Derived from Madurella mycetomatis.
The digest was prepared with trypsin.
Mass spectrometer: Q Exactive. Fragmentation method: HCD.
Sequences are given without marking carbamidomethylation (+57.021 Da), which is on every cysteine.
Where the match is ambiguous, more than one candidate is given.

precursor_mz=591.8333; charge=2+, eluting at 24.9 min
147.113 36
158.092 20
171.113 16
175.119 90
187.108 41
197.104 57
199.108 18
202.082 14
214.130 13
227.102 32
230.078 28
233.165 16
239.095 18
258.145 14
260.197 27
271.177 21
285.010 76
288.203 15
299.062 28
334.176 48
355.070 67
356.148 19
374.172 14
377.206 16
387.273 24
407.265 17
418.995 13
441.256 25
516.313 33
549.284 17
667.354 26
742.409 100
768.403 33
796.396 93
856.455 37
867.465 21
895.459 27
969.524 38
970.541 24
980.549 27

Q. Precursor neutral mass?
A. From (m/z − 1.00728) × 2 we get 1181.652 Da.

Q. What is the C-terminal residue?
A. That is arginine (R).

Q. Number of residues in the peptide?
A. 10 residues in total.

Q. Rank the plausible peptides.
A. GRLNPEEVIR - 0.99

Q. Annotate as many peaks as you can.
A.
m/z 742.409: y6
m/z 796.396: b7
m/z 175.119: y1
m/z 197.104: b2-NH3
m/z 334.176: b6²⁺
m/z 969.524: y8
m/z 856.455: y7
m/z 768.403: a7
m/z 516.313: y4
m/z 227.102: internal PE
m/z 895.459: b8
m/z 667.354: b6
m/z 441.256: b4
m/z 387.273: y3
m/z 271.177: y2-NH3
m/z 867.465: a8
m/z 158.092: y1-NH3
m/z 356.148: internal PEE
m/z 199.108: internal PE-CO
m/z 288.203: y2
m/z 214.130: b2